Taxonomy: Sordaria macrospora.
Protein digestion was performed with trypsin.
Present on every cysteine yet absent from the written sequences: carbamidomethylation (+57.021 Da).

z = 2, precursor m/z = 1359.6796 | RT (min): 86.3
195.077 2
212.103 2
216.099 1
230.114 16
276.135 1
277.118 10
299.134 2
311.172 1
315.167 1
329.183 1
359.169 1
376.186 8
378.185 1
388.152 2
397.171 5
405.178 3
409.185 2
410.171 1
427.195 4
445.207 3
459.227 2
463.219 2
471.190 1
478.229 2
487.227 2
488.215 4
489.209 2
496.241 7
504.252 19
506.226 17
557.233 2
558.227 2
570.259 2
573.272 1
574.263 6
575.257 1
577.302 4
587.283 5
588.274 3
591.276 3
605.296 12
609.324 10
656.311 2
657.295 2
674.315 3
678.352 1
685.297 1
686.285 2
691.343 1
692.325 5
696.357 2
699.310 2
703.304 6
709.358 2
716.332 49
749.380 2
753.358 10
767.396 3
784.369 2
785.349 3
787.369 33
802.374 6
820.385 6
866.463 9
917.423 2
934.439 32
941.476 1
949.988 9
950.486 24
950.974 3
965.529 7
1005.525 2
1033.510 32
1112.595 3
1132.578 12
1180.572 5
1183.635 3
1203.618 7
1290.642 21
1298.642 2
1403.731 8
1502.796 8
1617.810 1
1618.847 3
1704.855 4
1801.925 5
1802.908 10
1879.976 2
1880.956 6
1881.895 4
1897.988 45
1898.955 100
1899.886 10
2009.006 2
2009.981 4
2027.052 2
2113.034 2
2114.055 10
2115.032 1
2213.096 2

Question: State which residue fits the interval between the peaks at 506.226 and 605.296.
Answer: It works out to 99.070, which fits valine (V) (residue mass 99.068).

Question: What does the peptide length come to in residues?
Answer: 25 residues long.

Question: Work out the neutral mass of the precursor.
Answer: (m/z − 1.00728) × 2 = 2717.345 Da.

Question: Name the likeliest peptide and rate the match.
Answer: TQFEVSQPPSDVISAVVFAPDNTNR
Confidence: 99%

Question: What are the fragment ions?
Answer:
b2-H2O: 212.103
SQ internal: 216.099
b2: 230.114
QF internal: 276.135
FE internal: 277.118
VSQ internal: 315.167
b3-H2O: 359.169
FEV internal: 376.186
PPSD internal: 397.171
QFE internal: 405.178
FEVS internal: 463.219
a4: 478.229
y4-NH3: 487.227
b4-H2O: 488.215
PPSDV internal: 496.241
y4: 504.252
b4: 506.226
a5: 577.302
b5-H2O: 587.283
b5-NH3: 588.274
b5: 605.296
PPSDVI internal: 609.324
b6-H2O: 674.315
b6: 692.325
y6-NH3: 699.310
y6: 716.332
y7: 787.369
b7-H2O: 802.374
b7: 820.385
y8: 934.439
y18-NH3²⁺: 941.476
y18²⁺: 949.988
y9: 1033.510
y10: 1132.578
y11: 1203.618
y12: 1290.642
y13: 1403.731
y14: 1502.796
y15: 1617.810
y16: 1704.855
y17: 1801.925
y18-H2O: 1880.956
y18: 1898.955
y19-H2O: 2009.006
y19-NH3: 2009.981
y20: 2114.055
y21: 2213.096